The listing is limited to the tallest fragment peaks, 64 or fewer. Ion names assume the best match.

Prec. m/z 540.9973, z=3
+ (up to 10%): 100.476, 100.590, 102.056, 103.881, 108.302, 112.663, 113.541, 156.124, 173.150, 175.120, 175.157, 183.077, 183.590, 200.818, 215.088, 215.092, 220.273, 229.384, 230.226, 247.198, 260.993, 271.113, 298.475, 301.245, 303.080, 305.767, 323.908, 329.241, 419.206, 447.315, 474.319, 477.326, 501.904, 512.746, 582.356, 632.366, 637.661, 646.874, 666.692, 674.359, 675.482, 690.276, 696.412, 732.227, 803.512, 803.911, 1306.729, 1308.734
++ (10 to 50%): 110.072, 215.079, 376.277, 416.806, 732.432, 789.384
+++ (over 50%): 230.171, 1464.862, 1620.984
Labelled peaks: y1+ +K[+229.1629] at 376.277, y3++ +VK[+229.1629] at 416.806, y4++ +D at 474.319, y6++ +TD at 582.356, y7++ +E at 646.874, b1+ +[+229.1629]-V at 329.241, b4+ +ETD at 674.359, b5+ +D at 789.384, a1+ at 301.245, precursor+ at 1620.984, immonium E at 102.056, cleaved tag at 230.171
Match: [+229.1629]-VETDDVK[+229.1629]K[+229.1629]
Estimated confidence: probable, 90%
PTMs: a TMT 6/10/11-plex tag on the N-terminus, a TMT 6/10/11-plex tag on K7 and a TMT 6/10/11-plex tag on K8 | Theoretical neutral mass: 1619.9703 Da | Share of listed intensity explained: 48% | Bonds covered: 5 of 7 | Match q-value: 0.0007 | Protein's organism: Homo sapiens

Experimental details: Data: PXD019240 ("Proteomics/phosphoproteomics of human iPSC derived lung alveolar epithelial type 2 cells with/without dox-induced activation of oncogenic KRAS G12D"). The sample originates from Homo sapiens. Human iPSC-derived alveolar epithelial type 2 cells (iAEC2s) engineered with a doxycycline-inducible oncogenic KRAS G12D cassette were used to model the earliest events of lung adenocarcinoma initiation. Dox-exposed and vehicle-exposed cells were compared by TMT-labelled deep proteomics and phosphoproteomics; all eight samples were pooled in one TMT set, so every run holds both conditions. The sample: strain: iPSC line with NKX2-1 GFP and SFTPC tdTomato reporters; material: iPSC-derived alveolar epithelial type 2 cells; genotype: doxycycline-inducible KRAS G12D in AAVS1; extract: whole proteome; tmt mix: doxycycline vs vehicle. Proteins were digested with trypsin. MS instrument: Q Exactive HF-X. These are deconvoluted peaks, so an ion of higher charge, the precursor included, can appear at its 1+ m/z.